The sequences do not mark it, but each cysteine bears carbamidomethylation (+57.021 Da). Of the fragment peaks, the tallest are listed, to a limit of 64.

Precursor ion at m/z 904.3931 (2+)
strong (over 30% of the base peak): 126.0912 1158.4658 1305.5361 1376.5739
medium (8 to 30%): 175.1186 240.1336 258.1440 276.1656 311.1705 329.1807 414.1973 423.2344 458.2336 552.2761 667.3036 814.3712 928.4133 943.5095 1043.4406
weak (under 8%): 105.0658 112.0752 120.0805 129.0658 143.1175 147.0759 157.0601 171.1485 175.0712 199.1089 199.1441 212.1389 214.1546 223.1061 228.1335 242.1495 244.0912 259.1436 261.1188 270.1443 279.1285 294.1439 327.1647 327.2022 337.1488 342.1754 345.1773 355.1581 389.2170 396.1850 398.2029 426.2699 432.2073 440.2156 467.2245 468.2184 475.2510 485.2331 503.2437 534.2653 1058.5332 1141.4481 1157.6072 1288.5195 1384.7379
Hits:
1) SSSK[Acetyl]AFDDNFDEFTR (99%)
Chemical formula: C78H110N20O30
Mass error: +1.1 ppm
Explained intensity: 79%
Protein: WXG100 family type VII secretion target (SCO4509, Q9L0T5)
Taxon: Streptomyces coelicolor
Neutral mass: 1806.772 Da
Order taken from the database: S3-K4
What each peak is:
mz,ion
126.09,imm. K(ac)-NH3
1305.54,y10+
1376.57,y11+
1158.47,y9+
552.28,y4+
1043.44,y8+
240.13,int SK[Acetyl]-H2O
928.41,y7+
258.14,int SK[Acetyl]
414.20,b4-H2O+
329.18,int SK[Acetyl]A
423.23,y3+
175.12,y1+
667.30,y5+
276.17,y2+
311.17,int SK[Acetyl]A-H2O
814.37,y6+
175.07,b2+
242.15,int K[Acetyl]A
432.21,b4+
485.23,b5-H2O+
503.24,b5+
143.12,imm. K(ac)
214.15,int K[Acetyl]A-CO
327.16,int SSK[Acetyl]-H2O
120.08,imm. F
1288.52,y10-NH3+
244.09,b3-H2O+
147.08,a2+
345.18,int SSK[Acetyl]
389.22,int K[Acetyl]AF
534.27,y4-H2O+
475.25,a5+
157.06,b2-H2O+
1141.45,y9-NH3+

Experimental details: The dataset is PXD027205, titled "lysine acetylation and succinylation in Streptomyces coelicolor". Source species: Streptomyces coelicolor. Recorded for this sample: strain: M145; material: mycelium cells; medium: TSB with 50 mM glucose; time: log phase, 2 days. The digestion used trypsin. The spectra come from Q Exactive HF-X, and fragmentation was by HCD.